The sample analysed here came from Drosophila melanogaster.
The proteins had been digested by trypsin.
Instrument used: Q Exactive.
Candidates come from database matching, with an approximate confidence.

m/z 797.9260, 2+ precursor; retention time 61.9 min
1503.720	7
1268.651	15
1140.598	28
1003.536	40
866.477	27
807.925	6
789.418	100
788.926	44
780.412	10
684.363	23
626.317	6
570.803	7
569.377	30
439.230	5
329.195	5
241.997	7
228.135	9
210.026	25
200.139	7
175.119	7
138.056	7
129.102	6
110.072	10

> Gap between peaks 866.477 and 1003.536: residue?
Observed difference: 137.059. Matching residue: histidine (H). Residue mass: 137.059.

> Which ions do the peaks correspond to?
y1 = 175.119, y3 = 439.230, y7 = 866.477, y8 = 1003.536, y9 = 1140.598, y9^2+ = 570.803, y10 = 1268.651, y11^2+ = 684.363, b2 = 228.135, y10-17^2+ = 626.317, a2 = 200.139, precursor-18^2+ = 788.926, precursor-17^2+ = 789.418, imm. H = 110.072

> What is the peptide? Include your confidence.
QVVQHHSQVIYTR (confidence 99%)

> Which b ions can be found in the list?
b2.